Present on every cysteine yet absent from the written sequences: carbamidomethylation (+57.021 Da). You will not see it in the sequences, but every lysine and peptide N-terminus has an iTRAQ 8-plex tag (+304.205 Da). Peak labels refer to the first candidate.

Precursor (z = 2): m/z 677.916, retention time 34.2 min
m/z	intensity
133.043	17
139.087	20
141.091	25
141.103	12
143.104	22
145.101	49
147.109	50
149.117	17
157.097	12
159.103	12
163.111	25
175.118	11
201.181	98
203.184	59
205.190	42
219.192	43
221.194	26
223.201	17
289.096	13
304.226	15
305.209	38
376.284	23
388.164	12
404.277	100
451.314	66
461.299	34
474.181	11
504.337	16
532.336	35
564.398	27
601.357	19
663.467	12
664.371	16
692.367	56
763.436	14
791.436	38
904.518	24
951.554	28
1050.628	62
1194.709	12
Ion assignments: y1 = 451.314 | y2 = 564.398 | y3 = 663.467 | y6 = 951.554 | b1 = 404.277 | b2 = 461.299 | b3 = 532.336 | b4 = 692.367 | b5 = 791.436 | b6 = 904.518 | a1 = 376.284 | a3 = 504.337 | a4 = 664.371 | a5 = 763.436 | int(GAC) = 289.096 | int(GACV) = 388.164 | C(cam) immonium = 133.043 | intact tag = 305.209
Ranking:
1) VGACVLK (99%)
Modified residues: only the fixed ones; Share of listed intensity explained: 46%; Bonds covered: 6 of 6; Measured neutral mass: 1353.817 Da

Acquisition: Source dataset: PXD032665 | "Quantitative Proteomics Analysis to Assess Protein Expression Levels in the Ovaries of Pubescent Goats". Sample source (organism): Capra hircus. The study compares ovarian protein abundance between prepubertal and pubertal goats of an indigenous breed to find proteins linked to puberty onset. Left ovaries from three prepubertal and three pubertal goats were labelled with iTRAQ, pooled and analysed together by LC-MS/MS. Ovarian proteins extracted, trypsin digested, iTRAQ labelled and pooled; Easy-nLC 1200 C18 nano-LC (60 min gradient) coupled to Orbitrap Exploris 480, nano-ESI positive, data-dependent acquisition with HCD. Experimental condition: strain: Anhui white goat; material: ovary; itraq mix: prepubertal and pubertal ovaries. The digesting enzyme was trypsin.